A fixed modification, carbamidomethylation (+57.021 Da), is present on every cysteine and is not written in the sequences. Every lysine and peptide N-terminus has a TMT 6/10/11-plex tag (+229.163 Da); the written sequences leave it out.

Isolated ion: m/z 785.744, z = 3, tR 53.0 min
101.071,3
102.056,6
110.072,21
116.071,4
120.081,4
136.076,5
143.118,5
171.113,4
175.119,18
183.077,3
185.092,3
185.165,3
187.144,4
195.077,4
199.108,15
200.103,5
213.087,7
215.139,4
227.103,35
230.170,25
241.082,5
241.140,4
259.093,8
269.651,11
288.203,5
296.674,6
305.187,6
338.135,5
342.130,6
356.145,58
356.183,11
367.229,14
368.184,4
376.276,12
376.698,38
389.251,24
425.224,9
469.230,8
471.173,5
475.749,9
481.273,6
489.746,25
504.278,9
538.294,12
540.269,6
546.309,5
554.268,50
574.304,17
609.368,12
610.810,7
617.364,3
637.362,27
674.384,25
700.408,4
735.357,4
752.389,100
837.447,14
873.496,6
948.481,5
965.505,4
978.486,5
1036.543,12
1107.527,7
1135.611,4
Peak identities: 175.119 -> y1, 288.203 -> y2, 389.251 -> y3, 504.278 -> y4, 617.364 -> y5, 674.384 -> y6, 837.447 -> y7, 965.505 -> y8, 1036.543 -> y9, 1135.611 -> y10, 367.229 -> b1, 481.273 -> b2, 241.140 -> b2^2+, 538.294 -> b3, 269.651 -> b3^2+, 637.362 -> b4, 752.389 -> b5, 376.698 -> b5^2+, 425.224 -> b6^2+, 978.486 -> b7, 489.746 -> b7^2+, 1107.527 -> b8, 554.268 -> b8^2+, 610.810 -> b9^2+, 948.481 -> y8-NH3, 735.357 -> b5-NH3, 368.184 -> b5-NH3^2+, 609.368 -> a4, 143.118 -> internal VA-CO, 171.113 -> internal VA, 185.092 -> internal DP-CO, 187.144 -> internal TI-CO, 199.108 -> internal PE-CO, 200.103 -> internal AQ, 213.087 -> internal DP, 215.139 -> internal TI, 227.103 -> internal PE, 241.082 -> internal EE-H2O, 259.093 -> internal EE, 338.135 -> internal PEE-H2O, 342.130 -> internal DPE, 356.145 -> internal PEE, 469.230 -> internal PEEI, 471.173 -> internal DPEE, 101.071 -> imm. Q, 102.056 -> imm. E, 110.072 -> imm. H, 136.076 -> imm. Y, 230.170 -> intact tag
Peptide candidates:
* HNGVDPEEIVAQYGIDTIR - 0.99
Modifications: only the fixed ones
Theoretical neutral mass: 2354.2069 Da
Intensity explained: 87%
Backbone bonds with an ion: 18 of 18
Protein: Probable leucine--tRNA ligase, mitochondrial (Lars2, Q8VDC0)
Protein positions: 644-662
Protein's organism: Mus musculus
Residues whose order the peaks leave open: none

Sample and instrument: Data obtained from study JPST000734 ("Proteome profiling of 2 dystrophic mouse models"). Sample origin: Mus musculus. Digest: trypsin. Instrument used: Q Exactive. Fragmentation used: HCD.